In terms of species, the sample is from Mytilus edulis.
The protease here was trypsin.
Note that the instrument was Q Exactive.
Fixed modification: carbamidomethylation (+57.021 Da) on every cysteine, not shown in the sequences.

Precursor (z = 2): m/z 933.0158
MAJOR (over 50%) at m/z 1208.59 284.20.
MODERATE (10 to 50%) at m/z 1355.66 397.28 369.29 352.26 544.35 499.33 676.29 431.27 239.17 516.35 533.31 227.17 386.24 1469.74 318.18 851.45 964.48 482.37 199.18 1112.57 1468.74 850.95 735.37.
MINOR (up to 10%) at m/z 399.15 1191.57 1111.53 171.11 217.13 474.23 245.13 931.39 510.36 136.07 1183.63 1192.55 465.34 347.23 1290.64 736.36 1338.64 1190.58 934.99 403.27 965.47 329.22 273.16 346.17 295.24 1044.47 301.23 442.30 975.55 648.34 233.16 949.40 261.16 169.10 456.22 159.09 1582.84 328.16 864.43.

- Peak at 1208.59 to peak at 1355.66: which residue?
  A gap of 147.07 fits phenylalanine (F), residue mass 147.07.

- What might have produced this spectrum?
  LGLLLFPFTQSDWSIK (confidence 0.99)

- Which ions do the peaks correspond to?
  159.09 [imm W]; 171.11 [b2]; 199.18 [int(LL-CO)]; 217.13 [int(FP-CO)]; 227.17 [int(LL)]; 233.16 [int(LF-CO)]; 245.13 [int(FP)]; 261.16 [int(LF)]; 284.20 [b3]; 328.16 [int(PFT-H2O)]; 329.22 [y3-H2O]; 346.17 [int(PFT)]; 347.23 [y3]; 369.29 [a4]; 397.28 [b4]; 474.23 [int(PFTQ)]; 482.37 [a5]; 510.36 [b5]; 533.31 [y4]; 648.34 [y5]; 676.29 [int(PFTQSD)]; 735.37 [y6]; 1111.53 [y9]; 1190.58 [y10-H2O]; 1191.57 [y10-NH3]; 1208.59 [y10]; 1338.64 [y11-NH3]; 1355.66 [y11]; 1468.74 [y12]; 1469.74 [y12 isotope]